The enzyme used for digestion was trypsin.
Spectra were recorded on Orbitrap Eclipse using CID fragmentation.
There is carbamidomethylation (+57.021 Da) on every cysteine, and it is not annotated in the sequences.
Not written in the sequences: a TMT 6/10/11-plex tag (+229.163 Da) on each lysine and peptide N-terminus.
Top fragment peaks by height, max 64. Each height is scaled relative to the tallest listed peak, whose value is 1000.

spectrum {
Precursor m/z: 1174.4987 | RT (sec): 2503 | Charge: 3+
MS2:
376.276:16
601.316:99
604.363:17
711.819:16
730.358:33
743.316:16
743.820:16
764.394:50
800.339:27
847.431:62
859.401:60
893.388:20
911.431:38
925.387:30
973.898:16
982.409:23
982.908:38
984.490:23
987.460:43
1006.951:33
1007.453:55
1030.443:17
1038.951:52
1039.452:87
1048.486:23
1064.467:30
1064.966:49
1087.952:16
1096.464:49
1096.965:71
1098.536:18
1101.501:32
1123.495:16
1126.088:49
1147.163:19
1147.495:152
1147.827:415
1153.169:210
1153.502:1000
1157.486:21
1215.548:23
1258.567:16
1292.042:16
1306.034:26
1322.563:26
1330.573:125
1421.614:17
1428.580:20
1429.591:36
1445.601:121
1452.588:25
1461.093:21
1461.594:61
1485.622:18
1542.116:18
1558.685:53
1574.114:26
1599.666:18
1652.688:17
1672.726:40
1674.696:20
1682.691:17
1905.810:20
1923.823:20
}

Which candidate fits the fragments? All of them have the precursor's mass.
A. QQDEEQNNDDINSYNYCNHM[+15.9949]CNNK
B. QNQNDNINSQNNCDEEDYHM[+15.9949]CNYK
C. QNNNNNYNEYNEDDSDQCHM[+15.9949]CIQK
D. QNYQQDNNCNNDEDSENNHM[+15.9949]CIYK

QQDEEQNNDDINSYNYCNHM[+15.9949]CNNK, choice A. Matches among the b and y ions: 26 for A, 2 for B, 1 for C and 2 for D.

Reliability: 99%
Identified fragments: y1 = 376.276, b3 = 601.316, y3 = 604.363, b4 = 730.358, y9^2 = 743.316, y9^2+i = 743.820, y4 = 764.394, y10^2 = 800.339, y5-64 = 847.431, b5 = 859.401, y12-64^2 = 893.388, y5 = 911.431, y12^2 = 925.387, y13-17^2 = 973.898, y13^2 = 982.409, y13^2+i = 982.908, y6-64 = 984.490, b6 = 987.460, y14-64^2 = 1006.951, y14-64^2+i = 1007.453, y14-17^2 = 1030.443, y14^2 = 1038.951, y14^2+i = 1039.452, y6 = 1048.486, y15-64^2 = 1064.467, y15-64^2+i = 1064.966, y15-17^2 = 1087.952, y15^2 = 1096.464, y15^2+i = 1096.965, y7-64 = 1098.536, b7 = 1101.501, precursor-64^3 = 1153.169, b8 = 1215.548, y8-64 = 1258.567, b19^2 = 1306.034, y8 = 1322.563, b9 = 1330.573, b10-17 = 1428.580, b10 = 1445.601, y21-17^2 = 1452.588, y21^2 = 1461.093, y21^2+i = 1461.594, y9 = 1485.622, b11 = 1558.685, y23-17^2 = 1574.114, y10 = 1599.666, b12 = 1672.726, b14-17 = 1905.810